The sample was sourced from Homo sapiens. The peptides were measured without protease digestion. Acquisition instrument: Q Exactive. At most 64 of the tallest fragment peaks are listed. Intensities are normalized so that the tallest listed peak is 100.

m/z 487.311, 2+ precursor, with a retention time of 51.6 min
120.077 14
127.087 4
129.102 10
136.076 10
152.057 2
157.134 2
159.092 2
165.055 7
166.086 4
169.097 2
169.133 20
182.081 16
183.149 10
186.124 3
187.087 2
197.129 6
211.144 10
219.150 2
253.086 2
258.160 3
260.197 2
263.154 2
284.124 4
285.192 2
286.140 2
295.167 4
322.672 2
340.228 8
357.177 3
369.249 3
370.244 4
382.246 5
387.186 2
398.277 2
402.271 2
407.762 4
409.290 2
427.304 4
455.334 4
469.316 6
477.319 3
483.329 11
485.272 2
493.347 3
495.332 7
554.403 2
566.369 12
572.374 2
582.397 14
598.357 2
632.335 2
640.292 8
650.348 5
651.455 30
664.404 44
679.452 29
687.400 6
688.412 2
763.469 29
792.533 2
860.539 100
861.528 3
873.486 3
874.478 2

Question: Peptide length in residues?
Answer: Its length is 9 residues.

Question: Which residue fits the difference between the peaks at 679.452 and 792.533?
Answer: A gap of 113.081 fits leucine or isoleucine (L/I), residue mass 113.084.

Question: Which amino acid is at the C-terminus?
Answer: Residue: tyrosine (Y).

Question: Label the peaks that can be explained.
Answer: 182.081 y1+; 295.167 y2+; 664.404 y6+; 763.469 y7+; 382.246 y7++; 860.539 y8+; 211.144 b2+; 495.332 b5+; 679.452 b7+; 340.228 b7++; 792.533 b8+; 477.319 b5-H2O+; 183.149 a2+; 651.455 a7+; 169.133 PV-CO internal; 186.124 GK internal; 197.129 PV internal; 285.192 VGK internal; 370.244 GKLA internal; 398.277 VGKL internal; 566.369 PVGKLA internal; 136.076 immonium Y

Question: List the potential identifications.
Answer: IPVGKLALY (0.99)

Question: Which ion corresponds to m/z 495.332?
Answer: Assignment for m/z 495.332: b5+, i.e. the first 5 residues (IPVGK), charge 1+.

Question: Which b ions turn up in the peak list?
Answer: b2, b5, b7 and b8.

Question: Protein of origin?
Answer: NADP-dependent malic enzyme (ME1, P48163), residues 169 to 177 (shared; other genes: 1).

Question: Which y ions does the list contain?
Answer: y1, y2, y6, y7 and y8.